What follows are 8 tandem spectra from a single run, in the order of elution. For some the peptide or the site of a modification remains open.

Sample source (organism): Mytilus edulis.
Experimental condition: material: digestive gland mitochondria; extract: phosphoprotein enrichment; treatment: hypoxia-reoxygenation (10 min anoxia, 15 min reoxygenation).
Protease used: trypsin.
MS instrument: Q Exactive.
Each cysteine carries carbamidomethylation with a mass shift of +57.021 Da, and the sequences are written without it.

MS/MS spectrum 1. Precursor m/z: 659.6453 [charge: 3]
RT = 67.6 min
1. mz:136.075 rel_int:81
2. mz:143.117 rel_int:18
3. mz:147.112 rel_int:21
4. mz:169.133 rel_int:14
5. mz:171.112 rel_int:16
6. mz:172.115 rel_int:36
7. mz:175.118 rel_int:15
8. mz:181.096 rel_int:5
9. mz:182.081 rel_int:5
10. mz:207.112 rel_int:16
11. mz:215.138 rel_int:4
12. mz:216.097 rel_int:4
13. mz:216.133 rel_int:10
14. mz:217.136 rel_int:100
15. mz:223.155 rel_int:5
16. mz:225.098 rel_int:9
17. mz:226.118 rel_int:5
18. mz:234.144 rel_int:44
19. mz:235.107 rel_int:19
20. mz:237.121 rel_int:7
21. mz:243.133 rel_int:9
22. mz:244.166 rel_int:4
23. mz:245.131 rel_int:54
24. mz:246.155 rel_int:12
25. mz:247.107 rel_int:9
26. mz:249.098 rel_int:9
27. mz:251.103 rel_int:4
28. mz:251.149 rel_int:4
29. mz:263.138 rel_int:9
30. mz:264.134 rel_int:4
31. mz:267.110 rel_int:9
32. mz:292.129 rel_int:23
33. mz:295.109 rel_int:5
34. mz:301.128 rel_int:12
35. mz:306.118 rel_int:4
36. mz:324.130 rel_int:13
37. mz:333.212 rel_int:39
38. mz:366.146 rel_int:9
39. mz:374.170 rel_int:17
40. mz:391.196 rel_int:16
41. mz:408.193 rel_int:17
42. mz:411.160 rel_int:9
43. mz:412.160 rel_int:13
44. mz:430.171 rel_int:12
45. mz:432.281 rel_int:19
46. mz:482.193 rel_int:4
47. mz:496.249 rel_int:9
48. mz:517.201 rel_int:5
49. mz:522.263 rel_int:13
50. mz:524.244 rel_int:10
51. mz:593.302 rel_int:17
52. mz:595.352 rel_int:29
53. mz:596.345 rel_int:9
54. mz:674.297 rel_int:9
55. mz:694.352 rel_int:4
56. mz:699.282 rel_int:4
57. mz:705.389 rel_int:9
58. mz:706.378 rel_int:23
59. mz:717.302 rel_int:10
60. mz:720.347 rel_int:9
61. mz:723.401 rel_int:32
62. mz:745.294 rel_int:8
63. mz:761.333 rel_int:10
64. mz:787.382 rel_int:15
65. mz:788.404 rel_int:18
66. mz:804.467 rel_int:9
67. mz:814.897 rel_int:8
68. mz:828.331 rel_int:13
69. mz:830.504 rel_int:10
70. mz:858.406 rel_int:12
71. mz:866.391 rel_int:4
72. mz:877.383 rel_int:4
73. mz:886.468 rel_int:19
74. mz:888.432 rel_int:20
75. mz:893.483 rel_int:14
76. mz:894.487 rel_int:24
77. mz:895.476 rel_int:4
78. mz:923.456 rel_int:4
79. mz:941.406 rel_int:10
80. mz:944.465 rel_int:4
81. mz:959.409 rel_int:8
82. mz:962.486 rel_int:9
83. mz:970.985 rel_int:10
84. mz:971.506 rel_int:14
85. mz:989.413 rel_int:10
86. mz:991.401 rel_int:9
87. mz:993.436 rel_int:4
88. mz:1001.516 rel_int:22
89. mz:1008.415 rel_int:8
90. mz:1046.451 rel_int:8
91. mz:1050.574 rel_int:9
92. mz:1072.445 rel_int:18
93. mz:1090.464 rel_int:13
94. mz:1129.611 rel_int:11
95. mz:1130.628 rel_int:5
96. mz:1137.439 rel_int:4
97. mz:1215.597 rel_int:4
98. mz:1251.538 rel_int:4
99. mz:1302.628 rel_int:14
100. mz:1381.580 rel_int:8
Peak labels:
mz,ion
147.112,y1
234.144,y2
333.212,y3
432.281,y4
723.401,y6
886.468,y7
1215.597,y11
1302.628,y12
720.347,y13++
866.391,y15++
245.131,b2
374.170,b3
674.297,b5
761.333,b6
989.413,b9
1090.464,b10
1381.580,b12
216.133,y2-H2O
705.389,y6-H2O
706.378,y6-NH3
1072.445,b10-H2O
217.136,a2
215.138,internal LE-CO
216.097,internal NT
225.098,internal HS
243.133,internal LE
263.138,internal YV
264.134,internal YQ-CO
292.129,internal YQ
301.128,internal YH
391.196,internal QYV
412.160,internal EYH-H2O
430.171,internal EYH
517.201,internal EYHS
136.075,imm(Y)
ID: MLEYHSGGNTYQYVVSK picked at isotope +1, probability 99%
Modifications: none; Calculated mass: 1974.9146 Da; Stretches of unproven order: M1-L2, G7-N9

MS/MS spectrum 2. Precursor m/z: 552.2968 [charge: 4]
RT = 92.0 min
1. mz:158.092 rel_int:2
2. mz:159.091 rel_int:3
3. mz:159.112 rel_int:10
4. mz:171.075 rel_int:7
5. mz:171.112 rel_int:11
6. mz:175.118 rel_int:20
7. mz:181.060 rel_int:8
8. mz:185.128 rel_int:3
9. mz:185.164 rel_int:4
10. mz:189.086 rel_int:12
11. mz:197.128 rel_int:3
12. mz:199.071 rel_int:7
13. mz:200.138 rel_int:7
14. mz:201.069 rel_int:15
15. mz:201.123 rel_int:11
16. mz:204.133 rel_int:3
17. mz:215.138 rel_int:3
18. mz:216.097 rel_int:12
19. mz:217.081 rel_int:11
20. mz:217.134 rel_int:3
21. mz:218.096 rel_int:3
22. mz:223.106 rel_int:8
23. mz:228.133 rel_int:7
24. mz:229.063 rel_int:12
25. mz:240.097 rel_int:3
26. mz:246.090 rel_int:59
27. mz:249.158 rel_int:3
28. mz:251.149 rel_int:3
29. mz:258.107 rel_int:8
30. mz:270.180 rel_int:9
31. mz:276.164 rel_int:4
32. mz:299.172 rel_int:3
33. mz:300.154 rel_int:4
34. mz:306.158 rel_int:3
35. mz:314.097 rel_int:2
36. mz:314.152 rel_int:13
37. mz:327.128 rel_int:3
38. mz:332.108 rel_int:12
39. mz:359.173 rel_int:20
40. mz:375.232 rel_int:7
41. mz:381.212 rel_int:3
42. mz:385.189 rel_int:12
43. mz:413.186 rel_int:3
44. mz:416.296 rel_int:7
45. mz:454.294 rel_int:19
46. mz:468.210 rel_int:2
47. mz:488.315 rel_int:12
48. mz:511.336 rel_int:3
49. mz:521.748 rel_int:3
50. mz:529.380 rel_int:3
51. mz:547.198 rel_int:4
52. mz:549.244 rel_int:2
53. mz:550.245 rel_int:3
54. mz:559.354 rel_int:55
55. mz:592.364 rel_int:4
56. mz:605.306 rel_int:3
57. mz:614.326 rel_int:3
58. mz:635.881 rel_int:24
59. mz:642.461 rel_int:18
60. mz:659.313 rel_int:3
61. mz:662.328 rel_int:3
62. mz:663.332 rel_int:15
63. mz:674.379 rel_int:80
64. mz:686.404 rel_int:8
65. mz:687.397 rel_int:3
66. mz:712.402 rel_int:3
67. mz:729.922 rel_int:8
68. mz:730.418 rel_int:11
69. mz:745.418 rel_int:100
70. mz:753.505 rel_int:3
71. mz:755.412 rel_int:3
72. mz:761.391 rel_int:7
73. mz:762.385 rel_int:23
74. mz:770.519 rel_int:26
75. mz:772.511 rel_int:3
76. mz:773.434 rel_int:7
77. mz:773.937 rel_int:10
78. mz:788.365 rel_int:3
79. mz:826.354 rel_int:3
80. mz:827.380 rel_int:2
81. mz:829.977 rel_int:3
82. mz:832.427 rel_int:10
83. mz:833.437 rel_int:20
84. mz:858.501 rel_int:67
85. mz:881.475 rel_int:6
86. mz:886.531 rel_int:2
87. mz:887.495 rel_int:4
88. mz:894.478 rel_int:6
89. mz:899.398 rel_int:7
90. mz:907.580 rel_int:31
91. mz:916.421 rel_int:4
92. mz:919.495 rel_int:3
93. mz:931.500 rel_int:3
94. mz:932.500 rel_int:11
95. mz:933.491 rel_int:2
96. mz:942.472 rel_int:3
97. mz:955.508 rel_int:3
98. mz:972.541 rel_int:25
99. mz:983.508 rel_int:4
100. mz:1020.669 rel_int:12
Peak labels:
mz,ion
175.118,y1
416.296,y3
529.380,y4
642.461,y5
770.519,y6
907.580,y7
454.294,y7++
1020.669,y8
592.364,y9++
635.881,y10++
686.404,y11++
729.922,y12++
773.434,y13++
829.977,y14++
887.495,y15++
216.097,b2
547.198,b5
158.092,y1-NH3
200.138,y3-NH3++
753.505,y6-NH3
199.071,b2-NH3
314.097,internal SED-H2O
332.108,internal SED
730.418,y12++ iso1
773.937,y13++ iso1
ID: SQSEDLSSTSYLHQLLLKR picked at isotope +1, probability 99%
Modifications: none; Calculated mass: 2204.1437 Da; Taxon: Mytilus edulis; Stretches of unproven order: S1-Q2, S3-E4, L17-K18

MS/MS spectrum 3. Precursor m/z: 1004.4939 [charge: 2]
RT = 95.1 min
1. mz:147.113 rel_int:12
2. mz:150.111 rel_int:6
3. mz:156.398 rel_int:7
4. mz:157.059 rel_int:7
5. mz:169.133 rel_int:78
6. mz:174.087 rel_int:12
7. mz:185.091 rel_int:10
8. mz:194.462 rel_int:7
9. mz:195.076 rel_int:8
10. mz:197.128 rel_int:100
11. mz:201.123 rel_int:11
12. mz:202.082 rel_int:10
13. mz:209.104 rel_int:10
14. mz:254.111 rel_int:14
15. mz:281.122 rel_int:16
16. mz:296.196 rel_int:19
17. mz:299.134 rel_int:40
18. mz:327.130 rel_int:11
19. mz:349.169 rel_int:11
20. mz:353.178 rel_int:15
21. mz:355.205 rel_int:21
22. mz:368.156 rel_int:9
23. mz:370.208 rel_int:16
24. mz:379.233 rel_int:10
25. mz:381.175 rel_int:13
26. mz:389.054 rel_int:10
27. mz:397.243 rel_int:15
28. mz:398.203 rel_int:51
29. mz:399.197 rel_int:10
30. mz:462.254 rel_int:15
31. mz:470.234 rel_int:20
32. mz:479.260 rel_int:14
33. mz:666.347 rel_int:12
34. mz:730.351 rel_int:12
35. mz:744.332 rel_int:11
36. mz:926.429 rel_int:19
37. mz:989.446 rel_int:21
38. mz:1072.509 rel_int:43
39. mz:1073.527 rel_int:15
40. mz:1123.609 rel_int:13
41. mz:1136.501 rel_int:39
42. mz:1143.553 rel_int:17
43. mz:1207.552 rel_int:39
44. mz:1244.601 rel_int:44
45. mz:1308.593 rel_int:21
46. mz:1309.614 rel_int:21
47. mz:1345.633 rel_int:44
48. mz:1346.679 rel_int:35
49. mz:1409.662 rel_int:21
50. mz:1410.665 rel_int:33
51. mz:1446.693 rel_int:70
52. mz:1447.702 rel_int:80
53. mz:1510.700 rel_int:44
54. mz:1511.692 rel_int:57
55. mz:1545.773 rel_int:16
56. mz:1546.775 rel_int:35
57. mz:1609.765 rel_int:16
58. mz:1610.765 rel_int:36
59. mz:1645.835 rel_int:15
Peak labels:
mz,ion
147.113,y1
355.205,y3
470.234,y4
730.351,y6
989.446,y8
1136.501,y9
1207.552,y10
1308.593,y11
1409.662,y12
1510.700,y13
1609.765,y14
202.082,b2
299.134,b3
398.203,b4
201.123,y2-NH3
1143.553,y10-CH4SO
1244.601,y11-CH4SO
1446.693,y13-CH4SO
1545.773,y14-CH4SO
281.122,b3-H2O
381.175,b4-NH3
479.260,b5-H2O
174.087,a2
370.208,a4
296.196,internal PVV
397.243,internal PVVT
1410.665,y12 iso1
1447.702,y13-CH4SO iso1
1511.692,y13 iso1
1546.775,y14-CH4SO iso1
1610.765,y14 iso1
ID: NSPVVTTTAFMQM[Oxidation]LDHAK picked at isotope +1, probability 95%
Modifications: oxidation on M13; Calculated mass: 2005.9601 Da; Taxon: Mytilus edulis; Stretches of unproven order: N1-S2, M11-Q12, M13-L14, H16-A17

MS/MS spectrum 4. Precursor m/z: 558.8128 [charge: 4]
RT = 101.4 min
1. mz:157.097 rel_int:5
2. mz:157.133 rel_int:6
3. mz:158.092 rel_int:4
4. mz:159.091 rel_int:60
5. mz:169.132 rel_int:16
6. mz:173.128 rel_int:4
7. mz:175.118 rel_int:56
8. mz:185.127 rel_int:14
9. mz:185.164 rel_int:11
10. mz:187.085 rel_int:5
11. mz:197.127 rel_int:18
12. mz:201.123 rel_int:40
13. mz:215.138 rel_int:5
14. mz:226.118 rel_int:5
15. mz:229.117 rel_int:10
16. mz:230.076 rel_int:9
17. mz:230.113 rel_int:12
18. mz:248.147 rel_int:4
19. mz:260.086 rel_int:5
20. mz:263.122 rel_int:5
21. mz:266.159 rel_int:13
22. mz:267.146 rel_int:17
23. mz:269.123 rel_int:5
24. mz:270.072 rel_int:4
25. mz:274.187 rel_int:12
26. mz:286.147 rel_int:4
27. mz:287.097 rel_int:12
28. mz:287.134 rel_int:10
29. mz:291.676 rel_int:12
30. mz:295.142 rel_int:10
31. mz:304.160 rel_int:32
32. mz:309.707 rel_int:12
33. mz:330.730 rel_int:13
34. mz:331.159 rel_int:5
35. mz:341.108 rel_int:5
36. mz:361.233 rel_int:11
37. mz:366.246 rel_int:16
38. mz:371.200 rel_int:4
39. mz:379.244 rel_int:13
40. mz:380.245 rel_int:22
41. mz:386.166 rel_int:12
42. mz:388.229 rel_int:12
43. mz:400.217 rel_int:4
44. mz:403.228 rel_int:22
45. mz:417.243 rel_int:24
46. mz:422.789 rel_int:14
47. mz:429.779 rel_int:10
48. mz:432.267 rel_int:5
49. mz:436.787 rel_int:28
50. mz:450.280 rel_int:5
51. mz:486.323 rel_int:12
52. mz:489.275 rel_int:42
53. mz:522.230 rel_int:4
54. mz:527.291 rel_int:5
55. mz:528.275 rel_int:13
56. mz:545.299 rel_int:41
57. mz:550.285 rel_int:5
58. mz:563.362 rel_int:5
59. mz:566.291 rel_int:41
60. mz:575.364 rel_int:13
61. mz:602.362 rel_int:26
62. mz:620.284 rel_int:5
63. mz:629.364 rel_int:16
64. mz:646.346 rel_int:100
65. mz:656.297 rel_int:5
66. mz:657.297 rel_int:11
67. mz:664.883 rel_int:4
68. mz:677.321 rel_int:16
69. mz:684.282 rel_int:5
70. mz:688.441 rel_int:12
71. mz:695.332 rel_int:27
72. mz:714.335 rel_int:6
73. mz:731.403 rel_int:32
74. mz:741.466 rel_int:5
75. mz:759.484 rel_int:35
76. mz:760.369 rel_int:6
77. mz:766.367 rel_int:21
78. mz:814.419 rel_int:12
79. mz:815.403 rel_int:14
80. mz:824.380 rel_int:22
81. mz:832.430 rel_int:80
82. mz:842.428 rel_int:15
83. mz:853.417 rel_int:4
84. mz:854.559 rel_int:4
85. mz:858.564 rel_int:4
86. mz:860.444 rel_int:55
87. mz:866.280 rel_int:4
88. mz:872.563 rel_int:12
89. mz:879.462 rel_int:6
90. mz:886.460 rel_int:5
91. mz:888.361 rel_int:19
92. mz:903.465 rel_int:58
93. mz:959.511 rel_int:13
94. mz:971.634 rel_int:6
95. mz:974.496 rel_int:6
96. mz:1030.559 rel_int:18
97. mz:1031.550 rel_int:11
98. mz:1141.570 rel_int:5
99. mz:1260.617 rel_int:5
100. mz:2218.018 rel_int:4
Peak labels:
mz,ion
175.118,y1
304.160,y2
417.243,y3
545.299,y4
646.346,y5
832.430,y6
903.465,y7
974.496,y8
266.159,b2
379.244,b3
575.364,b5
688.441,b6
759.484,b7
380.245,b7++
872.563,b8
436.787,b8++
971.634,b9
486.323,b9++
629.364,b12++
664.883,b13++
158.092,y1-NH3
286.147,y2-H2O
287.134,y2-NH3
400.217,y3-NH3
527.291,y4-H2O
528.275,y4-NH3
814.419,y6-H2O
815.403,y6-NH3
248.147,b2-H2O
361.233,b3-H2O
741.466,b7-H2O
854.559,b8-H2O
157.097,internal VG
157.133,internal IA-CO
169.132,internal PV-CO
185.127,internal IA
197.127,internal PV
230.076,internal ND
230.113,internal TQ
287.097,internal GND
386.166,internal VGND
159.091,imm(W)
ID: HKIPVIALVGNDAAWTQIER picked at isotope +1, probability 99%
Modifications: none; Calculated mass: 2230.2222 Da; Stretches of unproven order: H1-K2, P4-V5, G10-D12

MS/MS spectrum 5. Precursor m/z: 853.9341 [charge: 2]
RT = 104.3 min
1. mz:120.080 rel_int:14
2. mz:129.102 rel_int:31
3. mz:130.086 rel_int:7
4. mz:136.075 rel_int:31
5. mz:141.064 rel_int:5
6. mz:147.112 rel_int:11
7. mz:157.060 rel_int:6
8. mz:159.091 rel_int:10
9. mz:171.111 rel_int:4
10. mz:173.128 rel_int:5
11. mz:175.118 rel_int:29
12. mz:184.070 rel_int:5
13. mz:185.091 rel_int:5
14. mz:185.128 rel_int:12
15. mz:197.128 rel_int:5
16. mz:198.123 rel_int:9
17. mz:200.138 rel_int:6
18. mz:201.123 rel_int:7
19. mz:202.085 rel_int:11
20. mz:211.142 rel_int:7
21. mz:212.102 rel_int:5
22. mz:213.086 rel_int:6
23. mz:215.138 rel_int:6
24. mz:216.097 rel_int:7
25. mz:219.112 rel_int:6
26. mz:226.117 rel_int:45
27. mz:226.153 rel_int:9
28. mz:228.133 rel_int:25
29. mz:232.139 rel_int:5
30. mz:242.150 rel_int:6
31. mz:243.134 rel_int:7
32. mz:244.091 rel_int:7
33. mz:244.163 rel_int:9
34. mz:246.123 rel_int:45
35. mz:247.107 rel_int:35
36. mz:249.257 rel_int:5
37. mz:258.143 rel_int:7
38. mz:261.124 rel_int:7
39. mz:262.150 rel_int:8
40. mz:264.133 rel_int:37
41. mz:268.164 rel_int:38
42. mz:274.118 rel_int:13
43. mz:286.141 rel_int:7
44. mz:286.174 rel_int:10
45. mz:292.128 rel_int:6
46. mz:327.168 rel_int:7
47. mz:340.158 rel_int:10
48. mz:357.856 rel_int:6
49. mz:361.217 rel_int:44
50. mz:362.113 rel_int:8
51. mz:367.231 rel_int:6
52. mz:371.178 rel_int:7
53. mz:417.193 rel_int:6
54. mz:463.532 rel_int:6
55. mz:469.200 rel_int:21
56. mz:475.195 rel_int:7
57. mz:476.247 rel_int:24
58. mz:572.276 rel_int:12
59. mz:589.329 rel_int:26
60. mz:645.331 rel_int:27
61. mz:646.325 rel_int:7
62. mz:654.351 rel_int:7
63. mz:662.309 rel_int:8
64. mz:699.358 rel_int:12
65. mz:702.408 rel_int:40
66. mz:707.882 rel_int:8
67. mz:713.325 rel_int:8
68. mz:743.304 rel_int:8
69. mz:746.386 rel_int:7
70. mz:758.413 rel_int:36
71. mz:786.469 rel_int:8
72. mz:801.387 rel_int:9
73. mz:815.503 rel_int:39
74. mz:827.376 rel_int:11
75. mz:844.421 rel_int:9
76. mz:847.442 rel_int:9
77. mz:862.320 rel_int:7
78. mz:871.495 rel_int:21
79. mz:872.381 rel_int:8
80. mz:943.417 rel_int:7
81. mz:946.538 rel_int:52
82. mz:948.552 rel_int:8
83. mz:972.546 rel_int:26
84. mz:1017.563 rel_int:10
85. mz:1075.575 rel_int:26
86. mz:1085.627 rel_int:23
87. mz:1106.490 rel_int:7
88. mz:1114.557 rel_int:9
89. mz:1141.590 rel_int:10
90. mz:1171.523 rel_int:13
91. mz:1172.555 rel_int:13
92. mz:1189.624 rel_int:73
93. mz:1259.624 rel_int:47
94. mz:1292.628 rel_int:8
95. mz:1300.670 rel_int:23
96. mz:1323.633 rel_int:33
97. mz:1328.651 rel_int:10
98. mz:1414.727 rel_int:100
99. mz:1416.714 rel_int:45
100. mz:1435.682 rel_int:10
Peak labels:
mz,ion
175.118,y1
262.150,y2
361.217,y3
476.247,y4
589.329,y5
702.408,y6
815.503,y7
946.538,y8
1075.575,y9
1189.624,y10
1414.727,y12
292.128,b2
1300.670,y11-NH3
699.358,y12-NH3++
274.118,b2-H2O
743.304,b6-NH3
264.133,a2
844.421,p-H2O++
340.158,internal PQN
469.200,internal PQNE
713.325,internal PQNEML
136.075,imm(Y)
ID: QYPQNEMLLLDVSR picked at isotope +1, probability 99%
Modifications: none; Calculated mass: 1704.8505 Da; Taxon: Mytilus edulis; Stretches of unproven order: Q1-Y2, P3-Q4

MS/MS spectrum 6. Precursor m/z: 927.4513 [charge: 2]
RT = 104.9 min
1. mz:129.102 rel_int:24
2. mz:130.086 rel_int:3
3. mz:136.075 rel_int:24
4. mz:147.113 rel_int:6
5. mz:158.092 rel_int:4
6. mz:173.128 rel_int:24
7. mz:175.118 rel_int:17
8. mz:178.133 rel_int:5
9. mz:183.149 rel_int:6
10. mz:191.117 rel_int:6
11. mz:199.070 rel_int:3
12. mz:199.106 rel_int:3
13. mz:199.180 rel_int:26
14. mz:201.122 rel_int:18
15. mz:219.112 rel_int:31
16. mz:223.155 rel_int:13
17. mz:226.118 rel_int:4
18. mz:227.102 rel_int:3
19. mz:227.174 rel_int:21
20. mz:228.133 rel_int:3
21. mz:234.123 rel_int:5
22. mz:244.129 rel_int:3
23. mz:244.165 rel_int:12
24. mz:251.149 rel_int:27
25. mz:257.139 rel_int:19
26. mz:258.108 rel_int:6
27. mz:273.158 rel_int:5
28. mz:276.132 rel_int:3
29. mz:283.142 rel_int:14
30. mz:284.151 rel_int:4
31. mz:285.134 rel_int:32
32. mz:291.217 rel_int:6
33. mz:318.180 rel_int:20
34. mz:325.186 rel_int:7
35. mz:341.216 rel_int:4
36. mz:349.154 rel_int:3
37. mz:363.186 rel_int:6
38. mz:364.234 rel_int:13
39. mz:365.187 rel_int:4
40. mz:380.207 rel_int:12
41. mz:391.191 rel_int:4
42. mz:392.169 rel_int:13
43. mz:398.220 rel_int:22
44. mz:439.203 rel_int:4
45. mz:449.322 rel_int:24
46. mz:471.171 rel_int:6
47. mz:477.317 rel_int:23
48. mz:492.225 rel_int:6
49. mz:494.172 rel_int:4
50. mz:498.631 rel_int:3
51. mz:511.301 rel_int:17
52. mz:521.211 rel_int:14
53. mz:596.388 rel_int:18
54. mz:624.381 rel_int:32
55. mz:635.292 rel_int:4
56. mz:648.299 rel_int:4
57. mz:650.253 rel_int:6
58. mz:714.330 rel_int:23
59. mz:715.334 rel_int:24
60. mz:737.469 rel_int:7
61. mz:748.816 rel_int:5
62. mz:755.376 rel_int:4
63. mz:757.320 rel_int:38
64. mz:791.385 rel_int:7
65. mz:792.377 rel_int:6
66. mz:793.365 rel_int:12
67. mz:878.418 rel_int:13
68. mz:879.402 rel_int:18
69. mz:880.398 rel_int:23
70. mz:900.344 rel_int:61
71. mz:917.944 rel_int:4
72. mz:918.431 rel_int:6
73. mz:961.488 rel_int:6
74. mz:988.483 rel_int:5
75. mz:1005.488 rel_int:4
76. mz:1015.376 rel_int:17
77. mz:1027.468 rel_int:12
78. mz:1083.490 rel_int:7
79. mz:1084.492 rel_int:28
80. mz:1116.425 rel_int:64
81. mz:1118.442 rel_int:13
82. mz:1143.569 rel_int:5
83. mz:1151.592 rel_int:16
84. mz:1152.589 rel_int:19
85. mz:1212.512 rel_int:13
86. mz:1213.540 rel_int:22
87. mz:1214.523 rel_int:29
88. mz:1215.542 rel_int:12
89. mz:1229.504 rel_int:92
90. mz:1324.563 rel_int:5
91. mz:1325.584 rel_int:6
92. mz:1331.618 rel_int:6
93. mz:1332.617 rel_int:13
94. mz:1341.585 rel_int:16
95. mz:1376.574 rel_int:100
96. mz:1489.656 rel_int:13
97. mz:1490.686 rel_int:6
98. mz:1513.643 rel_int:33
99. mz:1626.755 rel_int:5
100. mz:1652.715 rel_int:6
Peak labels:
mz,ion
175.118,y1
392.169,y3
521.211,y4
650.253,y5
900.344,y7
1015.376,y8
1116.425,y9
1229.504,y10
1376.574,y11
1513.643,y12
757.320,y12++
227.174,b2
477.317,b4
624.381,b5
737.469,b6
158.092,y1-NH3
199.180,a2
449.322,a4
596.388,a5
917.944,p-H2O++
918.431,p-NH3++
223.155,internal LH-CO
251.149,internal LH
257.139,internal HF-CO
285.134,internal HF
364.234,internal LLH
398.220,internal LHF
511.301,internal LLHF
136.075,imm(Y)
ID: ILLHFLTDSYEECGR picked at isotope +1, probability 99%
Modifications: only the fixed ones; Calculated mass: 1851.8825 Da; Taxon: Mytilus edulis; Stretches of unproven order: S9-Y10, C13-G14

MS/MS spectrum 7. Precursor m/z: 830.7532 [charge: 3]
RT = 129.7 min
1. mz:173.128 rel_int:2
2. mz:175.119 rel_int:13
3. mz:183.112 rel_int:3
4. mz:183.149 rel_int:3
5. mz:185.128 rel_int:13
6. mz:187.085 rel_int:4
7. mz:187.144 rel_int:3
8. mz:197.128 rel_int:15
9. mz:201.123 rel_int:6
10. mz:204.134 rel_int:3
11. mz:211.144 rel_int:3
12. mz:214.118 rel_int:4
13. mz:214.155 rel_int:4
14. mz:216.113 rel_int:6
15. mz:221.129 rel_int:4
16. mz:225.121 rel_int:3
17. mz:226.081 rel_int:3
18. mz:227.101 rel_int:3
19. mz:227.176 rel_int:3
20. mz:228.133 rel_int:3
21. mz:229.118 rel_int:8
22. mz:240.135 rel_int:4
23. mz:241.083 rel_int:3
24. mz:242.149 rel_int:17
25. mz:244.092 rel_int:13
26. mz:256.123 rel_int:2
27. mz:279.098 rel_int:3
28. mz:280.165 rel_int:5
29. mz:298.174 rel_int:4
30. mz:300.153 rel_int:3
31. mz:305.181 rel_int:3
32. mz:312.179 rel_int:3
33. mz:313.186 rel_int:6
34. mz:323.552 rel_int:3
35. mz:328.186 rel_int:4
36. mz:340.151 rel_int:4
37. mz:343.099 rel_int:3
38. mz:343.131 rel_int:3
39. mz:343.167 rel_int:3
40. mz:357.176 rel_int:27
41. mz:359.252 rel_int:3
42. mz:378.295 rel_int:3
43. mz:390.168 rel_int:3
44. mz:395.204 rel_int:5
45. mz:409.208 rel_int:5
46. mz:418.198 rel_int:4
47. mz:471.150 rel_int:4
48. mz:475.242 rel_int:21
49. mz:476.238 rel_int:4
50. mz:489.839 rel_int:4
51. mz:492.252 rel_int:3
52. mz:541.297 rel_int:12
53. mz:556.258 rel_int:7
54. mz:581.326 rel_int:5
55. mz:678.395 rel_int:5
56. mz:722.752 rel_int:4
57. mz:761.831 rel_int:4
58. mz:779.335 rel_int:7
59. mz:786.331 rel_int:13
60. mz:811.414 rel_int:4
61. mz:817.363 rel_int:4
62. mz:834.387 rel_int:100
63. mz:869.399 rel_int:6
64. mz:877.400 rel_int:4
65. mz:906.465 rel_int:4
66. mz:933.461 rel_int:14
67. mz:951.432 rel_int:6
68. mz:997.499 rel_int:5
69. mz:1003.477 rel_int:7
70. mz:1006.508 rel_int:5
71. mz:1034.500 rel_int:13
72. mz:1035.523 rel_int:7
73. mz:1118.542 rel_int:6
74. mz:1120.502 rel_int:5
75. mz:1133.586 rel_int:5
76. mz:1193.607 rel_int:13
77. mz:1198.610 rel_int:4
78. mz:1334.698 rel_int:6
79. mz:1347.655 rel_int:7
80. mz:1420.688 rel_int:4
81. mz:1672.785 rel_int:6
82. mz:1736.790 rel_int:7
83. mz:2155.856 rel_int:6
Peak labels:
mz,ion
175.119,y1
312.179,y2
475.242,y3
834.387,y6
933.461,y7
1034.500,y8
1736.790,y14
185.128,b2
541.297,b5
817.363,y6-NH3
761.831,y12-H2O++
1672.785,y14-CH4SO
280.165,internal PVT-H2O
298.174,internal PVT
313.186,internal ALQ
328.186,internal DLV
357.176,internal LQD
556.258,internal PVTEE
ID: LALQDLVPVTEEM[Oxidation]TVPFDYHR picked at isotope +1, probability 90%
Modifications: oxidation on M13; Calculated mass: 2488.2308 Da; Taxon: Mytilus edulis; Stretches of unproven order: L1-A2, L3-D5, L6-V7, P8-M13, P16-D18

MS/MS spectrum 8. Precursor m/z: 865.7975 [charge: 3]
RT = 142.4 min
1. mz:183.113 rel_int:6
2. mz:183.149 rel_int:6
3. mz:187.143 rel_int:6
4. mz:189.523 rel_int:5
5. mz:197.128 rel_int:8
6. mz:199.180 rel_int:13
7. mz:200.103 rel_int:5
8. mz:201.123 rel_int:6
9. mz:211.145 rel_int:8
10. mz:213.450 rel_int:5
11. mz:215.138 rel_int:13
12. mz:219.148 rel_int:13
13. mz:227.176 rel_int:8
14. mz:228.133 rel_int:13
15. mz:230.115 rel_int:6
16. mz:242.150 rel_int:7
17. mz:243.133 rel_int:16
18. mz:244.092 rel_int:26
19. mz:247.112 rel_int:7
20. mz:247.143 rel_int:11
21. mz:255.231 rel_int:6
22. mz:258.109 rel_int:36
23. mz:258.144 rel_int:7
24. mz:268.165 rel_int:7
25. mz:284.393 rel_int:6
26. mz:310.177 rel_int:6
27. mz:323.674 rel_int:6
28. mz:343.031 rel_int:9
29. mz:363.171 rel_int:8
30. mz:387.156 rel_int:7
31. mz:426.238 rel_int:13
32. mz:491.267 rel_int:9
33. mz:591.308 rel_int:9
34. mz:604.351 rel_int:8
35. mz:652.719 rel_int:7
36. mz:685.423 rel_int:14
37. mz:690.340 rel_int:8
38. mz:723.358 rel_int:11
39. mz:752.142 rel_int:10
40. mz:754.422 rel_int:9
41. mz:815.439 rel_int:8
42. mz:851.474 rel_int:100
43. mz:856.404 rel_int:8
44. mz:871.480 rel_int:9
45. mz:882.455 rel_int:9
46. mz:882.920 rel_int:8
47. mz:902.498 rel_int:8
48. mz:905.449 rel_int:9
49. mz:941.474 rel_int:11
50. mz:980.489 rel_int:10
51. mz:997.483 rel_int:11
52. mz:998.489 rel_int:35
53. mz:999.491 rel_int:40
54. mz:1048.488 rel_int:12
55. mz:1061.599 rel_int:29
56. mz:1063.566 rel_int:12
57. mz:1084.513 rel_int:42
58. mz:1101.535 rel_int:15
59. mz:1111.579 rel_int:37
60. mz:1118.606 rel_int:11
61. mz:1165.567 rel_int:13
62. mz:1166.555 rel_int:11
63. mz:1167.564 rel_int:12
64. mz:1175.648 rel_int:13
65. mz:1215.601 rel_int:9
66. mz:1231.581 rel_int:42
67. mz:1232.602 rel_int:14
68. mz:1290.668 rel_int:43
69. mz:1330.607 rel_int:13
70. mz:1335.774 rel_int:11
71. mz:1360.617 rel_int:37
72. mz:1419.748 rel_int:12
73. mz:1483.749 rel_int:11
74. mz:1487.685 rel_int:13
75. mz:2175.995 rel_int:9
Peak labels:
mz,ion
754.422,y6
851.474,y7
426.238,y7++
1061.599,y9
1175.648,y11
1290.668,y12
1419.748,y13
227.176,b2
1063.566,b9
941.474,b18-NH3++
199.180,a2
268.165,internal GPL
723.358,internal PHQVFN
ID: LLNPHQVFNLEN[Deamidated]GGPLPGLYVFR, probability 80%